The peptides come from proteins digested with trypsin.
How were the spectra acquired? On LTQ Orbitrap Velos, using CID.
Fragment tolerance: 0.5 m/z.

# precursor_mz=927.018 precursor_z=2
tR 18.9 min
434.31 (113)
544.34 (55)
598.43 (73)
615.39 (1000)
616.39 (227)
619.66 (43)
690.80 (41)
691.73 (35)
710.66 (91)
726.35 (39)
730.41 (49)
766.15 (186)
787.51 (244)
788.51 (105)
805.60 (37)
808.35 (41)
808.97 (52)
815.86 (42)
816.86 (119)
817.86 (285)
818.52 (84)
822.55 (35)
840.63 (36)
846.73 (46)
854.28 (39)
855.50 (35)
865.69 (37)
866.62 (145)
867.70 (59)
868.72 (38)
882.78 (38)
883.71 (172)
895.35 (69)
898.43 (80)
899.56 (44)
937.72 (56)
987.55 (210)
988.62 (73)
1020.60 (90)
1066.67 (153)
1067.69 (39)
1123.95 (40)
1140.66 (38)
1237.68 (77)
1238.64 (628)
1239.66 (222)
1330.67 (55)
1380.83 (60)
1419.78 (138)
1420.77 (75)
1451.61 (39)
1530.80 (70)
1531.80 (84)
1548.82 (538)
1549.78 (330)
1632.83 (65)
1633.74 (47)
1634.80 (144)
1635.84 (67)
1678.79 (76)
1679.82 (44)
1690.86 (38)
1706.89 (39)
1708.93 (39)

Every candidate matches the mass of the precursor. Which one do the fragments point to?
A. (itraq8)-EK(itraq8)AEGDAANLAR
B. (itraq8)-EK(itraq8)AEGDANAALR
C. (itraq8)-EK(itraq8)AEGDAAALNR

(itraq8)-EK(itraq8)AEGDAAALNR, option C.

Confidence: 99%
Assigned peaks: y6 (615.39), b6 (1238.64), y8 (787.51), y6 13C (616.39), b6 13C (1239.66), y10 (987.55), b4 (1066.67), b2 (866.62), y11 (1419.78), b1 (434.31), y8 13C (788.51), y11²⁺ (710.66), y9-H2O (898.43), y11 13C (1420.77), y10 13C (988.62), y6-NH3 (598.43), b8 (1380.83), b2 13C (867.70), b3 (937.72), y5 (544.34), y7 (730.41), y9-H2O 13C (899.56), b4 13C (1067.69)